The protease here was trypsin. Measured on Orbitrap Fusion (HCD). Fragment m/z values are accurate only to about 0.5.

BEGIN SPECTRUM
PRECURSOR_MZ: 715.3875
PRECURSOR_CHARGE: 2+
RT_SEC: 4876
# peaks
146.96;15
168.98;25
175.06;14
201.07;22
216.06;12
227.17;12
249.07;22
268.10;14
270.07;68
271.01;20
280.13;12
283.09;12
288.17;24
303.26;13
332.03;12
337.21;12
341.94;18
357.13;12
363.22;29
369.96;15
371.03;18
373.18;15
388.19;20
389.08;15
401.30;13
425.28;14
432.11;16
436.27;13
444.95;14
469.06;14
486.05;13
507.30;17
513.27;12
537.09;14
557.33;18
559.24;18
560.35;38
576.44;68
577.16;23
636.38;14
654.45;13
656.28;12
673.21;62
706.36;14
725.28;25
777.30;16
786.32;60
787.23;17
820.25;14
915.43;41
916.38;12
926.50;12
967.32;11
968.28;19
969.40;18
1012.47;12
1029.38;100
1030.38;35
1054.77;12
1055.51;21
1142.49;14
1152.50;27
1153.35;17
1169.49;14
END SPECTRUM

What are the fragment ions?
303.26: y2 +QR, 432.11: y3 +E, 560.35: y4 +Q, 673.21: y5 +L, 786.32: y6 +I, 915.43: y7 +E, 1029.38: y8 +N, 1142.49: y9 +L, 288.17: b3 +SSL, 401.30: b4 +L, 656.28: y5-NH3, 1012.47: y8-NH3, 270.07: b3-H2O, 146.96: a2, 373.18: a4, 175.06: y1 or b2, 706.36: precursor-H2O²⁺, 787.23: y6 isotope, 916.38: y7 isotope, 1030.38: y8 isotope

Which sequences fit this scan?
SSLLNEILQEQR
Estimated probability: 99%